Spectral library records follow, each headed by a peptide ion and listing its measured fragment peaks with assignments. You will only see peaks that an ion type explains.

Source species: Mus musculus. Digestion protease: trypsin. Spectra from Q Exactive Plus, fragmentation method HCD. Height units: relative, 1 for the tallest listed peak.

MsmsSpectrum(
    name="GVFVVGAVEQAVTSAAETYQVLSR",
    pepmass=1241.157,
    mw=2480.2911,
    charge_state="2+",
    peak_mz=[1325.68,304.17,1752.90,1424.74,375.24,403.24,1980.01,1851.94,1066.55,1137.60,602.37,1495.79,1623.84,630.36,262.15,1224.63,729.43,585.34,866.46,995.53,502.30],
    I=[1.000,0.751,0.675,0.589,0.577,0.568,0.514,0.406,0.390,0.389,0.383,0.371,0.341,0.333,0.317,0.309,0.244,0.193,0.189,0.168,0.152],
    annotation=["y12","b3","y16","y13","y3","b4","y19","y17","y9","y10","y5","y14","y15","b7","y2","y11","b8","y5-17","y7","y8","b5"]
)
Reliability: confident